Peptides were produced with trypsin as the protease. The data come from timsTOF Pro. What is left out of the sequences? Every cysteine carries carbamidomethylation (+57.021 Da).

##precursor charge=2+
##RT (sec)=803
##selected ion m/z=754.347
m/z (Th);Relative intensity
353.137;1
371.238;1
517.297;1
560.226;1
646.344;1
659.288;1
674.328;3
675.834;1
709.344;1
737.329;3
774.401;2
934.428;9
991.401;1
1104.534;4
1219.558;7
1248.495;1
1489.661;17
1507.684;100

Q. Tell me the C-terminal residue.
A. Lysine, symbol K.

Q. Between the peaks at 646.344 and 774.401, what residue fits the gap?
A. gap=128.057; residue=glutamine (Q); residue mass=128.059

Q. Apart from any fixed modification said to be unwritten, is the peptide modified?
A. Negative.

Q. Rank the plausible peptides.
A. CKDGICQEQELK
P(correct): 99%
Other contenders: none found

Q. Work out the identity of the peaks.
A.
517.30: y4
646.34: y5
774.40: y6
934.43: y7
1104.53: y9
1219.56: y10
674.33: y11++
991.40: b8
560.23: b9++
1248.50: b10
1507.68: p

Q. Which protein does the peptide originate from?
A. Complement factor H-like isoform X2 (LOC109046645, A0A9Q9VML7, Cyprinus carpio), residues 200 to 211.

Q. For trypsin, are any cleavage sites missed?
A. 1 in total, after K2.

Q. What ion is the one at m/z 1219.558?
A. m/z 1219.558 is due to y10, that is, the last 10 residues (DGICQEQELK), charge 1+.

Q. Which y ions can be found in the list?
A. y4, y5, y6, y7, y9, y10 and y11.